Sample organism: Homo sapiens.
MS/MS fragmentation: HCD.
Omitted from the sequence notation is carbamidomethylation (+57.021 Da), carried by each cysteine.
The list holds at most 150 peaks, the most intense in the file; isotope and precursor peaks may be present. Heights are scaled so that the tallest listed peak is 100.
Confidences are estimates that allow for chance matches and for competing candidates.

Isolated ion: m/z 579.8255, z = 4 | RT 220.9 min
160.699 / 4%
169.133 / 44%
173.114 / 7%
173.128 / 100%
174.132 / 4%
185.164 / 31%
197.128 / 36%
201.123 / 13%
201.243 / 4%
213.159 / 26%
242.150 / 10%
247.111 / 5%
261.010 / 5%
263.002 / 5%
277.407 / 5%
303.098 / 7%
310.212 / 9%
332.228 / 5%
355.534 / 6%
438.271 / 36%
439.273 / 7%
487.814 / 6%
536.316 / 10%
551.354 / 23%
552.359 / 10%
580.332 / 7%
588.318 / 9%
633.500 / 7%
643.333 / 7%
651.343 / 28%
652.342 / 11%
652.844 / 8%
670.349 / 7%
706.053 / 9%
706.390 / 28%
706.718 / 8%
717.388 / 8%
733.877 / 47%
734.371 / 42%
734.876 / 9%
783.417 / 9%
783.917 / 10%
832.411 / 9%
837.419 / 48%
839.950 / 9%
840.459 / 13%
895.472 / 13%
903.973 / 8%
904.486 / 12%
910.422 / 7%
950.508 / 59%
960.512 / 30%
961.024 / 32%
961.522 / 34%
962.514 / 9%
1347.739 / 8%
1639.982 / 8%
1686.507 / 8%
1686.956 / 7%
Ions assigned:
  332.228 y3
  717.388 y6
  832.411 y7
  960.512 y8
  733.877 y12^2
  783.417 y13^2
  839.950 y14^2
  903.973 y15^2
  706.053 y18^3
  201.123 b2
  643.333 y11-18^2
  895.472 y15-17^2
  173.128 a2
  310.212 int IPV
  438.271 int PVIQ
  551.354 int PVIQI
  174.132 a2 iso1
  439.273 int PVIQ iso1
  552.359 int PVIQI iso1
  783.917 y13^2 iso1
  840.459 y14^2 iso1
  961.522 y8 iso1
Peptide: SIPVIQIVYETLKDQQEGKK, 90%
Elemental formula: C104H174N26O33
Mass error: -0.3 ppm
Explained intensity: 42%
Source protein: ATP-dependent RNA helicase DDX1 (DDX1, Q92499)
Neutral mass: 2315.273 Da
Residues the ladder does not order: S1-I2, P3-I5, Y9-L12, Q15-E17, G18-K20